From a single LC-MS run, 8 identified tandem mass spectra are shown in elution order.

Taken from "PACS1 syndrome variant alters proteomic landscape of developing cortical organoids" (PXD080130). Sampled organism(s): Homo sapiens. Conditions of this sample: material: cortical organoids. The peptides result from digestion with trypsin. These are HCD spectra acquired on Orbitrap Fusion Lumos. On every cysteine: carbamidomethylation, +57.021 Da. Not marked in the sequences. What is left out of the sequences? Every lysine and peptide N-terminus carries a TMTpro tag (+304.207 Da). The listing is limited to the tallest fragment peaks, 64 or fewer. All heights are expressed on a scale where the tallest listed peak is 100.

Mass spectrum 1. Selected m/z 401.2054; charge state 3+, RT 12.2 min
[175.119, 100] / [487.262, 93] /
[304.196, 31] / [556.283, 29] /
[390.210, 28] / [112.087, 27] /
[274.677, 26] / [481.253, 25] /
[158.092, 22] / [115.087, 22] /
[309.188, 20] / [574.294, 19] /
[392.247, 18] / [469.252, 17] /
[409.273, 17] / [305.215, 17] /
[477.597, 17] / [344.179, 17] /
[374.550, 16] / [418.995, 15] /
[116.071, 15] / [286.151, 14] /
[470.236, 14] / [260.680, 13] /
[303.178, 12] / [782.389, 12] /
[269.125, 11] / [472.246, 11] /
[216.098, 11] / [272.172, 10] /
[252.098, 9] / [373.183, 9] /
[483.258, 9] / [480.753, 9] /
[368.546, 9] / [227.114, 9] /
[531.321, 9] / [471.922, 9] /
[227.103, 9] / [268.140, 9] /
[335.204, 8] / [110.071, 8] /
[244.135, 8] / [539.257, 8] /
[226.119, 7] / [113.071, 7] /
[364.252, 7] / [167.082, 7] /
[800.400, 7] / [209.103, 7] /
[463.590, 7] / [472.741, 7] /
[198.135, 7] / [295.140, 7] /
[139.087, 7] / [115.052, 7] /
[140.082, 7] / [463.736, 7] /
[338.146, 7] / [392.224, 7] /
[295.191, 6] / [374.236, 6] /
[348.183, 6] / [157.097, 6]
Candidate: SRS[Phospho]PSQR, probability 99%
Modified residues: phosphorylation on S3
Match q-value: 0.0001
Taxon: Homo sapiens
Neutral mass: 1200.594 Da
Marked peaks:
| m/z | ion |
|---|---|
| 112.09 | R-NH3 immonium |
| 158.09 | y(1)-NH3 |
| 175.12 | y(1) |
| 216.10 | int. SQ |
| 244.14 | y(4)^2 |
| 274.68 | b(2)^2 |
| 286.15 | y(2)-NH3 |
| 303.18 | y(2) |
| 305.22 | tag ion |
| 309.19 | b(3)-H3PO4^2 |
| 364.25 | a(1) |
| 368.55 | precursor-H3PO4^3 |
| 373.18 | y(3)-NH3 |
| 390.21 | y(3) |
| 392.25 | b(1) |
| 469.25 | y(4)-H2O |
| 470.24 | y(4)-NH3 |
| 487.26 | y(4) |
| 531.32 | b(2)-NH3 |
| 556.28 | y(5)-H3PO4 |

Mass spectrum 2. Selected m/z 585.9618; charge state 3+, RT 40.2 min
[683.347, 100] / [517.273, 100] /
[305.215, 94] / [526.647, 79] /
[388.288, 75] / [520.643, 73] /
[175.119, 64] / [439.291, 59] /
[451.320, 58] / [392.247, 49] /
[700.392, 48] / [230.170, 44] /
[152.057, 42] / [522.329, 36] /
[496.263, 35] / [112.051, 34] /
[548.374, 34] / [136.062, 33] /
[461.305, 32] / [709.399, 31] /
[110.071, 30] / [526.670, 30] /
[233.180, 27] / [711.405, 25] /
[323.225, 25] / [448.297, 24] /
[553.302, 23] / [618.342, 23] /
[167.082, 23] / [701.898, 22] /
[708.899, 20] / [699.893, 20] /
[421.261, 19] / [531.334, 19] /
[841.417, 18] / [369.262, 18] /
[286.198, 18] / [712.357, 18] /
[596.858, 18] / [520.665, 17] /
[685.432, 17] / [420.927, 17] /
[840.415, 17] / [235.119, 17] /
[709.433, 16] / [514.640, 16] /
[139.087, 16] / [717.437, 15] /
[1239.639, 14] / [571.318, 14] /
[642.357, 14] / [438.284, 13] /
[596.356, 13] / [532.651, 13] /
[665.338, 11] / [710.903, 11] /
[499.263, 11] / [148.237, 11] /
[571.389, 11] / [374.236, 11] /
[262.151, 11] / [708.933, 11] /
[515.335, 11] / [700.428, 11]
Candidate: KAS[Phospho]PS[Phospho]PSSAR, probability 98%
Modified residues: phosphorylation on S3 and phosphorylation on S5
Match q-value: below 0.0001
Taxon: Homo sapiens
Neutral mass: 1754.864 Da
Marked peaks:
| m/z | ion |
|---|---|
| 175.12 | y(1) |
| 305.22 | tag ion |
| 369.26 | b(1)^2 |
| 439.29 | b(3)-H3PO4^2 |
| 499.26 | y(5)-H2O |
| 517.27 | y(5) |
| 553.30 | precursor-H3PO4^3 |
| 571.32 | b(5)-H3PO4^2 |
| 683.35 | y(7)-H3PO4 |
| 712.36 | b(7)^2 |

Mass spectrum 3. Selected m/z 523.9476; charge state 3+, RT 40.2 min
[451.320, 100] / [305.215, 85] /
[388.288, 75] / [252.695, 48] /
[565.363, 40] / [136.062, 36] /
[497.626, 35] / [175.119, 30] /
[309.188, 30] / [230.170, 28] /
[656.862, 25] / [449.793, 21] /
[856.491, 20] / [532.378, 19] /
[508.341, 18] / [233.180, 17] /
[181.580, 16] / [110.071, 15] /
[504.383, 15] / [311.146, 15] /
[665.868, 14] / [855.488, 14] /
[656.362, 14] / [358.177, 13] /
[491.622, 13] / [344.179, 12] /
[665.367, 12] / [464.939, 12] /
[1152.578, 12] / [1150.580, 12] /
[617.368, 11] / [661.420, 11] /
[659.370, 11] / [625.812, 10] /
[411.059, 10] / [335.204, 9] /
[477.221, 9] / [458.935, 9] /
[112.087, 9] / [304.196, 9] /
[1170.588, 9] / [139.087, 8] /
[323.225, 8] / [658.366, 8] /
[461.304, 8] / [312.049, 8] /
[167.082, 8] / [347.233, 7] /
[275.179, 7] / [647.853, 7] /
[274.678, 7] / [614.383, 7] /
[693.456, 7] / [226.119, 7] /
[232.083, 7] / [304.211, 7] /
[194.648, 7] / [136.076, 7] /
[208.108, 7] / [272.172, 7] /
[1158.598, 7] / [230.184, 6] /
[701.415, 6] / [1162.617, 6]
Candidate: SRS[Phospho]PGSYK, probability 95%
Modified residues: phosphorylation on S3
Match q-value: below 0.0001
Taxon: Homo sapiens
Neutral mass: 1568.821 Da
Marked peaks:
| m/z | ion |
|---|---|
| 112.09 | R-NH3 immonium |
| 136.08 | Y immonium |
| 274.68 | b(2)^2 |
| 305.22 | tag ion |
| 309.19 | b(3)-H3PO4^2 |
| 358.18 | b(3)^2 |
| 451.32 | y(1) |
| 614.38 | y(2) |
| 617.37 | b(3)-H3PO4 |
| 701.42 | y(3) |
| 855.49 | y(5) |

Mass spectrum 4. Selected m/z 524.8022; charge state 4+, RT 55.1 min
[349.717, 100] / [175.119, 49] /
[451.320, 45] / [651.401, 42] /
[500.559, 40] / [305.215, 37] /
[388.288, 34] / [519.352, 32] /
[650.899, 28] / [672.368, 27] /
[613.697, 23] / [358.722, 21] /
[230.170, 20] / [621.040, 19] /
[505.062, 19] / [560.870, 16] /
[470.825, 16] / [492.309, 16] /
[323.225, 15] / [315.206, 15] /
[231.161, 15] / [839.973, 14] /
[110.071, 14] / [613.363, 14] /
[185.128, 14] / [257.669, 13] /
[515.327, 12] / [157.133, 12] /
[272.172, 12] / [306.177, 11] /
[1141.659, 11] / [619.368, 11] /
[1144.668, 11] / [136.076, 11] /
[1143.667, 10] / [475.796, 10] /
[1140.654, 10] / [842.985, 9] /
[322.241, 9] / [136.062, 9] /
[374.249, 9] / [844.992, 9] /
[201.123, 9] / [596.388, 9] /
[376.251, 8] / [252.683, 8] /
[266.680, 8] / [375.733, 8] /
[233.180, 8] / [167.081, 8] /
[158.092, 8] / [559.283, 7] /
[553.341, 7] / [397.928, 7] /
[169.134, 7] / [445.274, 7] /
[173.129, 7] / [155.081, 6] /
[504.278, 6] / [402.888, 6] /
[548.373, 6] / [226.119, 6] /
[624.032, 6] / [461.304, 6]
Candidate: RAPS[Phospho]PVKPASLER, probability 99%
Modified residues: phosphorylation on S4
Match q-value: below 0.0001
Taxon: Homo sapiens
Neutral mass: 2095.180 Da
Marked peaks:
| m/z | ion |
|---|---|
| 158.09 | y(1)-NH3 |
| 175.12 | y(1) |
| 231.16 | b(1)^2 |
| 266.68 | b(2)^2 |
| 305.22 | tag ion |
| 315.21 | b(3)^2 |
| 349.72 | b(4)-H3PO4^2 |
| 504.28 | y(4) |
| 515.33 | b(2)-NH3 |
| 650.90 | y(9)^2 |
| 651.40 | y(9)^2 13C |
| 672.37 | y(6) |

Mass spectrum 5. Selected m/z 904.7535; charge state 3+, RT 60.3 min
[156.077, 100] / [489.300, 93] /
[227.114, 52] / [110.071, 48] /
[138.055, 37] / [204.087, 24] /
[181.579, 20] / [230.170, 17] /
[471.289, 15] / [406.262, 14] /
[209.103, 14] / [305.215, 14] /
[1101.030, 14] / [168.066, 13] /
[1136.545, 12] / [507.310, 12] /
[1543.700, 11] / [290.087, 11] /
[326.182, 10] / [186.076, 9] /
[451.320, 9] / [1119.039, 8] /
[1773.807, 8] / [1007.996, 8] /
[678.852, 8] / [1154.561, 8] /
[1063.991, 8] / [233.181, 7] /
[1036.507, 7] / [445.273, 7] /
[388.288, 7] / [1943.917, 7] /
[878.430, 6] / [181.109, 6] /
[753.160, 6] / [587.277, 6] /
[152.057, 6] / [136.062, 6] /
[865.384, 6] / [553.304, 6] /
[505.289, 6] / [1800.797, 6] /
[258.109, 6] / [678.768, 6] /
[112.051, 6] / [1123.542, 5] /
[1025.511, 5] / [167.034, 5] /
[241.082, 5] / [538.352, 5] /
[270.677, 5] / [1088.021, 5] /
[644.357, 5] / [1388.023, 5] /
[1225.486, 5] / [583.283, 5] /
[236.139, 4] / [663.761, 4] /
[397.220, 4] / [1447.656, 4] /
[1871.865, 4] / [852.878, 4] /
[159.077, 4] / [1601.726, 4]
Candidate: TT[Phospho]PPPGRPPAPSSEEEDGEAVAH, probability 85%
Modified residues: phosphorylation on T2
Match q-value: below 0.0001
Taxon: Homo sapiens
Neutral mass: 2711.239 Da
Marked peaks:
| m/z | ion |
|---|---|
| 110.07 | H immonium |
| 156.08 | y(1) |
| 209.10 | y(2)-H2O |
| 227.11 | y(2) |
| 258.11 | int. GEA |
| 305.22 | tag ion |
| 326.18 | y(3) |
| 397.22 | y(4) |
| 406.26 | b(1) |
| 489.30 | b(2)-H3PO4 |
| 505.29 | int. PPPGR |
| 583.28 | y(6) |
| 587.28 | b(2) |
| 678.85 | b(10)^2 |
| 878.43 | b(5) |

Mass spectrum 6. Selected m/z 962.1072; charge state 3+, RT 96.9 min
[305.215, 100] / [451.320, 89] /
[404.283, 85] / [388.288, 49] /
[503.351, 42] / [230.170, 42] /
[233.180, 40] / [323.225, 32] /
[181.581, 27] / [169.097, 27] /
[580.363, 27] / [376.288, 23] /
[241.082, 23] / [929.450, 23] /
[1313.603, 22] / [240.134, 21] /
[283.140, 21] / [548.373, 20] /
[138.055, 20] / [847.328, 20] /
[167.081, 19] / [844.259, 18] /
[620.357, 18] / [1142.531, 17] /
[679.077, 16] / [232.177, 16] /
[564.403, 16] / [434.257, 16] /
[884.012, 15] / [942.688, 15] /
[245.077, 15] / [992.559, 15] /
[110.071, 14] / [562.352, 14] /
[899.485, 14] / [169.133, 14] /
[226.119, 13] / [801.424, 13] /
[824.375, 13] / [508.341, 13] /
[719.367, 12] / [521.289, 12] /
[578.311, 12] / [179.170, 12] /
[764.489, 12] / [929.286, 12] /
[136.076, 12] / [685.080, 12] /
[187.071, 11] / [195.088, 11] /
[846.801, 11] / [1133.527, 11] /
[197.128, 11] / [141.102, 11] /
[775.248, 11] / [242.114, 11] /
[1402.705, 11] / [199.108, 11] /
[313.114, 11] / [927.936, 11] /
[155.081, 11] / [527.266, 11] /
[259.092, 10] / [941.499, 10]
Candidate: ESVAS[Phospho]GDDRAEEDMDEAIEK, probability 90%
Modified residues: phosphorylation on S5
Taxon: Homo sapiens
Neutral mass: 2883.300 Da
Marked peaks:
| m/z | ion |
|---|---|
| 305.22 | tag ion |
| 434.26 | b(1) |
| 451.32 | y(1) |
| 521.29 | b(2) |
| 562.35 | y(2)-H2O |
| 580.36 | y(2) |
| 620.36 | b(3) |
| 764.49 | y(4) |
| 824.38 | b(13)-H3PO4^2 |
| 927.94 | y(13)^2 |
| 929.45 | precursor-H3PO4^3 |
| 1133.53 | y(18)-H3PO4^2 |

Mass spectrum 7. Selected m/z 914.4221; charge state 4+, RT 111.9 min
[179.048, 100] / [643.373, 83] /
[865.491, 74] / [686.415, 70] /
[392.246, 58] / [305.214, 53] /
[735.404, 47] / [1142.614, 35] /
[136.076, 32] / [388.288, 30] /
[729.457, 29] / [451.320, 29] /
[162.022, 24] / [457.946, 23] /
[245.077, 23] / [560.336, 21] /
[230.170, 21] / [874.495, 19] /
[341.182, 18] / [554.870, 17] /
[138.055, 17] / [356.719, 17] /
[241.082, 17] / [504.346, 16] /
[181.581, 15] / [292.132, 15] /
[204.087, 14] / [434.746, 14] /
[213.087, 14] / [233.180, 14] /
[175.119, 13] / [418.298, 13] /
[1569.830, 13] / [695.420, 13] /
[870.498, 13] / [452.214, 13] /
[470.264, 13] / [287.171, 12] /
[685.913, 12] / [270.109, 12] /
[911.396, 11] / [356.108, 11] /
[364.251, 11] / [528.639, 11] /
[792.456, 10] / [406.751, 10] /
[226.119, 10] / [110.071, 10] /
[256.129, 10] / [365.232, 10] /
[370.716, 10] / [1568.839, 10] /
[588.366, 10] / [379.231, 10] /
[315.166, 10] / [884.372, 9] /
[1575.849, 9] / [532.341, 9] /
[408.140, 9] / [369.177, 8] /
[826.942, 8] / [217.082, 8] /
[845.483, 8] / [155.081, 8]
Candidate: SPAT[Phospho]PQAKPDGVTATAADEEEDEYSGGLC, probability 90%
Modified residues: phosphorylation on T4
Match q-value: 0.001
Taxon: Homo sapiens
Neutral mass: 3653.659 Da
Marked peaks:
| m/z | ion |
|---|---|
| 136.08 | Y immonium |
| 179.05 | y(1) |
| 270.11 | int. PDG |
| 292.13 | y(2) |
| 305.21 | tag ion |
| 315.17 | int. ATAA |
| 364.25 | a(1) |
| 369.18 | int. PDGV |
| 392.25 | b(1) |
| 408.14 | int. DEY |
| 532.34 | a(3) |
| 560.34 | b(3) |
| 643.37 | b(4)-H3PO4 |
| 686.42 | b(8)-H3PO4^2 |
| 729.46 | int. PQAK |
| 735.40 | b(8)^2 |
| 792.46 | b(10)-H3PO4^2 |
| 870.50 | b(12)-H3PO4^2 |

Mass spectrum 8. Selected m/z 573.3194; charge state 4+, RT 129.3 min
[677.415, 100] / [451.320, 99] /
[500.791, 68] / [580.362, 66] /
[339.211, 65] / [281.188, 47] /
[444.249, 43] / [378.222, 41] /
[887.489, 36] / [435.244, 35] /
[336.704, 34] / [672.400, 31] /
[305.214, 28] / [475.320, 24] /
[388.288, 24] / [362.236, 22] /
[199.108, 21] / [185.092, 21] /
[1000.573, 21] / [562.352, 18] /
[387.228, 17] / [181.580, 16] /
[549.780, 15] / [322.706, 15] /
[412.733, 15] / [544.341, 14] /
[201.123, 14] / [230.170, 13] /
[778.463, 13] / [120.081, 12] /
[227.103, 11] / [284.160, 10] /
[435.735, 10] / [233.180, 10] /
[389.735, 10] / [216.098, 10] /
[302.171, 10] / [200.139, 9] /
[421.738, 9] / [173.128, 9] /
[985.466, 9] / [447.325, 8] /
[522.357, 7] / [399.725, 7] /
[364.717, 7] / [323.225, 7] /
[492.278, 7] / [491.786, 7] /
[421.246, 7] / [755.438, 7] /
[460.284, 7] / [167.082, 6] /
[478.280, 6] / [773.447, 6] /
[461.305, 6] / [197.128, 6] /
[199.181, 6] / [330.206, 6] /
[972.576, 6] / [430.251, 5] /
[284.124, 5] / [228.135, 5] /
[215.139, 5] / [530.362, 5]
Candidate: GIS[Phospho]QTNLITTVTPEK, probability 95%
Modified residues: phosphorylation on S3
Taxon: Homo sapiens
Neutral mass: 2289.248 Da
Marked peaks:
| m/z | ion |
|---|---|
| 173.13 | int. TV-CO |
| 197.13 | int. IT-H2O |
| 199.11 | int. TP |
| 200.14 | int. NL-CO |
| 201.12 | int. TV |
| 215.14 | int. IT |
| 216.10 | int. TN |
| 227.10 | int. PE |
| 228.14 | int. NL |
| 284.16 | int. TTV-H2O |
| 302.17 | int. TTV |
| 305.21 | tag ion |
| 330.21 | y(3)-H2O^2 |
| 339.21 | y(3)^2 |
| 362.24 | b(1) |
| 389.74 | y(4)^2 |
| 447.33 | a(2) |
| 451.32 | y(1) |
| 475.32 | b(2) |
| 544.34 | b(3)-H3PO4 |
| 562.35 | y(2)-H2O |
| 580.36 | y(2) |
| 672.40 | b(4)-H3PO4 |
| 677.42 | y(3) |
| 773.45 | b(5)-H3PO4 |
| 778.46 | y(4) |
| 887.49 | b(6)-H3PO4 |
| 985.47 | b(6) |
| 1000.57 | b(7)-H3PO4 |